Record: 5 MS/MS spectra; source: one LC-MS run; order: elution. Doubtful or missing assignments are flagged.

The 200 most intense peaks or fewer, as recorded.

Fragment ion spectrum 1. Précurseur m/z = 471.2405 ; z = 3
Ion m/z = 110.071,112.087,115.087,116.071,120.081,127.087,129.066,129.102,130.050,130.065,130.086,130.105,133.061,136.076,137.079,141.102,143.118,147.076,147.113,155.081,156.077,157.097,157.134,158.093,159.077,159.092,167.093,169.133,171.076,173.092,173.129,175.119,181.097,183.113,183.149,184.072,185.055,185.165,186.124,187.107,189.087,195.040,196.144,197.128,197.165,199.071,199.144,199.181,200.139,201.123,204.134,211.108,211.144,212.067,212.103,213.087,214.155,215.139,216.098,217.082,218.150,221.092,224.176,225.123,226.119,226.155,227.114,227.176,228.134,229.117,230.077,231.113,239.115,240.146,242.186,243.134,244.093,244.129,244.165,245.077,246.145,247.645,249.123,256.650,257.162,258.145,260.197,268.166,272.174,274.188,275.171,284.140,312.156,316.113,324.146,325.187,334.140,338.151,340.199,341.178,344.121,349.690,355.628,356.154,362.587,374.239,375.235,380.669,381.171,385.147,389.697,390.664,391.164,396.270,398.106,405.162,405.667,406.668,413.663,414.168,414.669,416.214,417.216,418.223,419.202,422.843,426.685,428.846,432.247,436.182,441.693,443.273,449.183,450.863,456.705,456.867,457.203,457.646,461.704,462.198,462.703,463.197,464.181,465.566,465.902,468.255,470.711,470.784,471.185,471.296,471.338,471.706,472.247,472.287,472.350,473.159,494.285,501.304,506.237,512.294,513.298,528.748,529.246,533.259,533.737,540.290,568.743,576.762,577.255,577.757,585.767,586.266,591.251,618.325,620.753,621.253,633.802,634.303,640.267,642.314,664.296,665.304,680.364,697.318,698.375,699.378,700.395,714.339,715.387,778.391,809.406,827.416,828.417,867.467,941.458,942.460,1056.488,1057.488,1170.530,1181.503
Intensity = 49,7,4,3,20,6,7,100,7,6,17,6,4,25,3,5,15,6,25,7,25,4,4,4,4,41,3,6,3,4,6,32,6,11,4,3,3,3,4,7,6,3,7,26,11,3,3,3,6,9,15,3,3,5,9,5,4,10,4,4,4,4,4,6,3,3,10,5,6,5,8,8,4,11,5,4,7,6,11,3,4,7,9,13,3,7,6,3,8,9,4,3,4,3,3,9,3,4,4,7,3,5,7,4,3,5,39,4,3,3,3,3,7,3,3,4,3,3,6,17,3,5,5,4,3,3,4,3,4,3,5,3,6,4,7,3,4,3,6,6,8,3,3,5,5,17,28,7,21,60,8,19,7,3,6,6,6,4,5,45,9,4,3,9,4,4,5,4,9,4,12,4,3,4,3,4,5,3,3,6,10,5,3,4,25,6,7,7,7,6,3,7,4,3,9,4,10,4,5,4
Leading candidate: KLNDNEWHTVR, confident
Annotated peaks:
ion	m/z
immonium H	110.07
y4	512.29
immonium W	159.09
y3	375.24
y1	175.12
y5	698.38
y4++	256.65
y9++	585.77
y8	1056.49
y9-NH3++	577.26
y4 iso1	513.30
y7	941.46
y2	274.19
immonium R-NH3	112.09
y4-H2O++	247.65
y6	827.42
y5-NH3++	341.18
b6	714.34
y5 iso1	699.38
y4-H2O	494.29
NDNE internal	473.16
y10++	642.31
precursor-NH3+++ iso1	465.90
y5++	349.69
b2	242.19
precursor-NH3+++	465.57
y9	1170.53
y10-NH3++	633.80
y8++	528.75
LNDN internal	457.20
y8 iso1	1057.49
b6-NH3	697.32
y9-NH3++ iso1	577.76
y9++ iso1	586.27
y1-NH3	158.09
y9-H2O++	576.76
y7 iso1	942.46
y6 iso1	828.42
b2-H2O	224.18
NDN internal	344.12
y2-NH3	257.16
y6-H2O	809.41
y10-NH3++ iso1	634.30
y5-H2O	680.36
y8++ iso1	529.25

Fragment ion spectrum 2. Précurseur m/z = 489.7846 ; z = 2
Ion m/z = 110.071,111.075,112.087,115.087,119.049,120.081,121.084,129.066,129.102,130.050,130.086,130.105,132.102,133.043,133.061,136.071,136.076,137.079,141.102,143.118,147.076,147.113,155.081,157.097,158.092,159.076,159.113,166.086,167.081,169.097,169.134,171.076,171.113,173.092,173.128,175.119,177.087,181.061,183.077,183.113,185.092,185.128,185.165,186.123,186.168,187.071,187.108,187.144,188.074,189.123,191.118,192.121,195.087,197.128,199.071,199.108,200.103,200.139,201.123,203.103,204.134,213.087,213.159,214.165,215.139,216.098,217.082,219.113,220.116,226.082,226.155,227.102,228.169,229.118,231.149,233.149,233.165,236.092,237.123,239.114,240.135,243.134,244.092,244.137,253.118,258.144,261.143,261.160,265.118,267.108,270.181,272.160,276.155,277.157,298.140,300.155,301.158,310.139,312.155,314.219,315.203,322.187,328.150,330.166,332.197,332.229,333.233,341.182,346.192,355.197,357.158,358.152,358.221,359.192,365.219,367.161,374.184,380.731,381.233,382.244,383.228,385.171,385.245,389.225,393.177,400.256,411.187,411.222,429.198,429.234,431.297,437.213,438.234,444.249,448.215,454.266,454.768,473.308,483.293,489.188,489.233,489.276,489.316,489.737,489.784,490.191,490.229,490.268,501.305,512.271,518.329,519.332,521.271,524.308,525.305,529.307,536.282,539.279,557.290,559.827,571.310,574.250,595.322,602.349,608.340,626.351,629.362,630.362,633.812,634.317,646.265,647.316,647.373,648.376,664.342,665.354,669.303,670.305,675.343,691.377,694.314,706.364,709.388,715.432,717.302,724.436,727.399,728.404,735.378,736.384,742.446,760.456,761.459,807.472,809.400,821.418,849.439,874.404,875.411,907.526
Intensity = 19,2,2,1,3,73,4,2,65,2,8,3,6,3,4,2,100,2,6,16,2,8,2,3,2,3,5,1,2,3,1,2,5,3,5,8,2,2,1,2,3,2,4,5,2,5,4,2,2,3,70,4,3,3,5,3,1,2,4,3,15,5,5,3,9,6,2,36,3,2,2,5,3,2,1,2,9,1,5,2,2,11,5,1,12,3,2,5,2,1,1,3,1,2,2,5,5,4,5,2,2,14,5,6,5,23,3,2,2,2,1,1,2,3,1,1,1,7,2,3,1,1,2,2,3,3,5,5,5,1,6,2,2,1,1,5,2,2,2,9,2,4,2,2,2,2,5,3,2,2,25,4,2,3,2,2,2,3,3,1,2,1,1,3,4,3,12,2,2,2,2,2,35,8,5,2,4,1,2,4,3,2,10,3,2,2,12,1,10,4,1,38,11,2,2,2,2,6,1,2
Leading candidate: AFLESVK(cam)K, possible; alternatively AFLESVKK(cam), unlikely
Localization is not certain.
Annotated peaks, taking the likeliest candidate:
ion	m/z
immonium F	120.08
a2	191.12
y1-H2O	129.10
y6	760.46
b2	219.11
y5	647.37
y4	518.33
y2	332.23
y5-H2O	629.36
y6 iso1	761.46
y1	147.11
y5 iso1	648.38
y1-NH3	130.09
y6++	380.73
LES internal	330.17
y3	431.30
y7++	454.27
b3	332.20
LES-H2O internal	312.16
immonium F iso1	121.08
y4 iso1	519.33
a2 iso1	192.12
y1-H2O iso1	130.11
y2 iso1	333.23
b2 iso1	220.12
y2-NH3	315.20
y7	907.53
y7++ iso1	454.77
y4-NH3	501.31
precursor++	489.78
y5-H2O iso1	630.36
y6++ iso1	381.23
y2-H2O	314.22
LESV internal	429.23
y6-H2O	742.45

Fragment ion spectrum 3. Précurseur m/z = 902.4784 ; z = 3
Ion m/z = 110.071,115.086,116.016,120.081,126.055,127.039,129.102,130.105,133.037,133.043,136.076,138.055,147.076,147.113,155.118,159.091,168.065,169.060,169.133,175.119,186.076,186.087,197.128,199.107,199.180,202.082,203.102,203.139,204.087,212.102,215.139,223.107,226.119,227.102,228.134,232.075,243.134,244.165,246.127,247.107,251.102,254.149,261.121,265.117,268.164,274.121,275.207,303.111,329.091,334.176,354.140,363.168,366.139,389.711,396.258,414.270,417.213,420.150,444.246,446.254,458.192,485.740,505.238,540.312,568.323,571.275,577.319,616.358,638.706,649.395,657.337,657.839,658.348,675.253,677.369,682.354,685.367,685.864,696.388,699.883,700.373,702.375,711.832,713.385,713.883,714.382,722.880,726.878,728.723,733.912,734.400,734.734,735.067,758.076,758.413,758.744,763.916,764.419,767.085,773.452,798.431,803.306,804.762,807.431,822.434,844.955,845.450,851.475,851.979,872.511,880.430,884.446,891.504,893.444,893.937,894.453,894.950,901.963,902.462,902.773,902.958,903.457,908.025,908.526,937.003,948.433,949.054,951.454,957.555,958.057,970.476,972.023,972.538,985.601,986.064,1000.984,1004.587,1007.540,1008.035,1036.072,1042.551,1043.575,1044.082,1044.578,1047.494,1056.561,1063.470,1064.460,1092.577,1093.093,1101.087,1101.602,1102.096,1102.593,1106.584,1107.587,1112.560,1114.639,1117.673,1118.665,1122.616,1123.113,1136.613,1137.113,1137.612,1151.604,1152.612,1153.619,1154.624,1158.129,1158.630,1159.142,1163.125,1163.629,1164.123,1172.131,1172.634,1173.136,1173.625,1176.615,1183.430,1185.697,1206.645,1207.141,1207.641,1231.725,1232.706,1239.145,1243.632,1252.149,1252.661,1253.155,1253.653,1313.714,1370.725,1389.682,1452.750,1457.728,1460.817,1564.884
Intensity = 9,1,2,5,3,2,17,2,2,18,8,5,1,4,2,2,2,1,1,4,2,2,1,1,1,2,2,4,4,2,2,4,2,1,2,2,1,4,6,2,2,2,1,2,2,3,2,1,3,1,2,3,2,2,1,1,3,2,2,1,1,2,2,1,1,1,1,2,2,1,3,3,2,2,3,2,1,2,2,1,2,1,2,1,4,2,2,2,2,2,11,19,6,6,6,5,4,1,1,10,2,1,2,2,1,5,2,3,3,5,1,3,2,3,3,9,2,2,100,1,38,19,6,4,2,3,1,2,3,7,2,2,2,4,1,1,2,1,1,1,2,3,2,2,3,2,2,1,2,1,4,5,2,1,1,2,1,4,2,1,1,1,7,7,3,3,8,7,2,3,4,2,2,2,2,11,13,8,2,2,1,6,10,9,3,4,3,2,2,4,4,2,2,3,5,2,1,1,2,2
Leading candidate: SNKPIHTIILNPHVHLVGDDAAC(cam)IA, confident
Annotated peaks:
ion	m/z
immonium C(cam)	133.04
b22++ iso1	1172.63
b22++	1172.13
immonium H	110.07
b22++ iso2	1173.14
b21++	1136.61
b21++ iso1	1137.11
b17++ iso1	958.06
b16++	908.03
y2	203.14
b11	1231.73
b23++ iso1	1252.66
b16++ iso1	908.53
b23++	1252.15
b20++	1101.09
b17++	957.56
b21++ iso2	1137.61
b15++ iso1	851.98
b15++	851.48
b19++	1043.58
b6	677.37
y3	363.17
b19++ iso2	1044.58
b7++	389.71
b22-H2O++ iso2	1164.12
b11++	616.36
b22-H2O++ iso1	1163.63
b19++ iso1	1044.08
b23++ iso3	1253.65
b20-NH3++	1092.58
b2	202.08
b23++ iso2	1253.16
b8	891.50
b10	1117.67
b23-NH3++	1243.63
b22-H2O++	1163.13
b9	1004.59
b14	1564.88
y5	505.24
b17-NH3++	949.05
b5	540.31
b8++	446.25
AAC(cam) internal	303.11
y11++	571.28
b18++	986.06

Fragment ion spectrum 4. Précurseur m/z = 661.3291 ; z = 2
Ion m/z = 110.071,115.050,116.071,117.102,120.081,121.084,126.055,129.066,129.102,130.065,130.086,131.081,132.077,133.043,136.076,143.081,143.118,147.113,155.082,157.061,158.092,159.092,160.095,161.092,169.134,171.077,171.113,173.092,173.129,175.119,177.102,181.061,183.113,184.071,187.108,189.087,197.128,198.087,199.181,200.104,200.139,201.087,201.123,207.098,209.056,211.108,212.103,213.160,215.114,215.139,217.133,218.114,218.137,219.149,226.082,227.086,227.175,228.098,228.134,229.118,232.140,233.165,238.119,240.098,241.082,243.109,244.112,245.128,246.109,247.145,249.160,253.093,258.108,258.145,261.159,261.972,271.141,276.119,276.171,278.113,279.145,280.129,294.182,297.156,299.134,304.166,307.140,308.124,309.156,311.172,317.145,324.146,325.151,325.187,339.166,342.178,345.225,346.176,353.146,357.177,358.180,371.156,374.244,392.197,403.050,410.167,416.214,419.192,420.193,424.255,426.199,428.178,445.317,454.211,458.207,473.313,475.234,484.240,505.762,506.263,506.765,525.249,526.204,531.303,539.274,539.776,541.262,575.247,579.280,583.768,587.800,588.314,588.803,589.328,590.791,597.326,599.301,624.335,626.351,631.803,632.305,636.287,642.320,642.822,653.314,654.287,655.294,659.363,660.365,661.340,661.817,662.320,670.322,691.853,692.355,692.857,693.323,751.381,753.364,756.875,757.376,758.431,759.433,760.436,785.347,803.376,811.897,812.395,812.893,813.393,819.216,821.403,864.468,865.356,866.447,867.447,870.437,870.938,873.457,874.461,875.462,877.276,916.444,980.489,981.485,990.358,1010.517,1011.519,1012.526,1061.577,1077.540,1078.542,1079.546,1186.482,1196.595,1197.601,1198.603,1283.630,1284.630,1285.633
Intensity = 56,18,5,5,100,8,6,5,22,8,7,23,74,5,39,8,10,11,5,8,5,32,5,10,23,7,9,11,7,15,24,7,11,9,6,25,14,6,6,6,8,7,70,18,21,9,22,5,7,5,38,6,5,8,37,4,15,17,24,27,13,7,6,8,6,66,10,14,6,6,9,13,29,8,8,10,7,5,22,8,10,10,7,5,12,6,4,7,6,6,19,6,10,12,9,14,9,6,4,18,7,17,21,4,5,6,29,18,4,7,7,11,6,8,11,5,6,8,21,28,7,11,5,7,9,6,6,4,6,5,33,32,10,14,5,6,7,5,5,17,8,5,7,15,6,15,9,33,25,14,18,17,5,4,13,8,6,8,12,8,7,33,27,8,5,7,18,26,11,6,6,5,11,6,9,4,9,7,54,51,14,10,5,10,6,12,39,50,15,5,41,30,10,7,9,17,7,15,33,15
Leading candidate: FPPNLVEAC(cam)FK, probable
Annotated peaks:
ion	m/z
immonium F	120.08
y9	1077.54
a2	217.13
y10++	587.80
y9 iso1	1078.54
y1-H2O	129.10
y2-H2O	276.17
y5	654.29
b3	342.18
b2	245.13
y6	753.36
y4	525.25
y1	147.11
y8	980.49
y9 iso2	1079.55
y9++	539.27
y5 iso1	655.29
y7	866.45
immonium F iso1	121.08
y3	454.21
y2	294.18
y1-NH3	130.09
y9++ iso1	539.78
y8 iso1	981.49
a2 iso1	218.14
y5-H2O	636.29
immonium C(cam)	133.04
y7 iso1	867.45

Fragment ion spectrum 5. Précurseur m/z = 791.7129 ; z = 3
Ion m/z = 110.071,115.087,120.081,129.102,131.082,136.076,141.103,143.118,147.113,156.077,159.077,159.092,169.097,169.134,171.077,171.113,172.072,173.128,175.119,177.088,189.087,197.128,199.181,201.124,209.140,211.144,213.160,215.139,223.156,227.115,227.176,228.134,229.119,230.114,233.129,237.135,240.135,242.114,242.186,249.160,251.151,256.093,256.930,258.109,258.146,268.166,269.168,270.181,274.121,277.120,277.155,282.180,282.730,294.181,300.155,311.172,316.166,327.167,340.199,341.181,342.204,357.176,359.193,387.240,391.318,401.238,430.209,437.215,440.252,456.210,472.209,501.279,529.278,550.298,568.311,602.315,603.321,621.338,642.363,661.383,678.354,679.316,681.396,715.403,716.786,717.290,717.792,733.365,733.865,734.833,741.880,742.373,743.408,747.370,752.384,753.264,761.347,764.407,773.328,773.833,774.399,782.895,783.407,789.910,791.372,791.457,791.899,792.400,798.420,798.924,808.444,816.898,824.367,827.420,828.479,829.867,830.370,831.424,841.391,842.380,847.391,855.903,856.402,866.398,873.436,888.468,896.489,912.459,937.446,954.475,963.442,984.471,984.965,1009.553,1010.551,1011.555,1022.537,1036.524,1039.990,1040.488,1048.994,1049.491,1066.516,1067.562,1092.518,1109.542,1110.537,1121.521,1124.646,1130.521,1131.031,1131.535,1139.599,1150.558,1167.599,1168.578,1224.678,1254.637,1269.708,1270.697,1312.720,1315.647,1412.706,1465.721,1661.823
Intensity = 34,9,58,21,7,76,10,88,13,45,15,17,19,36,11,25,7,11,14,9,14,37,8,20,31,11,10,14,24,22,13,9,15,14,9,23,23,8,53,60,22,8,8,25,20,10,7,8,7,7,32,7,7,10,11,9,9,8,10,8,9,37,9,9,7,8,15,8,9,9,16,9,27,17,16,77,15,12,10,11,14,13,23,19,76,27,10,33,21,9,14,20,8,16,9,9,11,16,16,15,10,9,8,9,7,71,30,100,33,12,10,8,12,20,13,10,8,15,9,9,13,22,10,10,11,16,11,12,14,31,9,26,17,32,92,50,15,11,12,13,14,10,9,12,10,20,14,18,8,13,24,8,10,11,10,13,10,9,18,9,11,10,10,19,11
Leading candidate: IYEGSILEVDC(cam)DILIPAASEK and a calcium ion in place of two protons (+37.947 Da), position not fixed by the fragments, possible
Annotated peaks:
ion	m/z
y6	602.32
immonium Y	136.08
a2	249.16
b2	277.16
y18++	984.47
y20++ iso1	1131.03
PAA internal	240.14
y15++	855.90
y1-H2O	129.10
y2-H2O	258.15
y7	715.40
y20-H2O++	1121.52
y18++ iso1	984.97
y6 iso1	603.32
AAS internal	230.11
y19++	1048.99
y15-NH3++	847.39
y1	147.11
y8	828.48
y20++	1130.52
y19-H2O++ iso1	1040.49
y19-H2O++	1039.99
y15++ iso1	856.40
y19++ iso1	1049.49
y13++	734.83
LEV internal	342.20
PAASE internal	456.21
y20++ iso2	1131.54
PAAS internal	327.17
IPA internal	282.18

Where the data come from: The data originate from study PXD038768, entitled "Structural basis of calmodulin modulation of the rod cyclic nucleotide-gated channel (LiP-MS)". Origin (species): Bos taurus. Experimental condition: material: rod outer segment membranes. Proteins were digested with trypsin. Data were collected with HCD fragmentation on Orbitrap Exploris 480.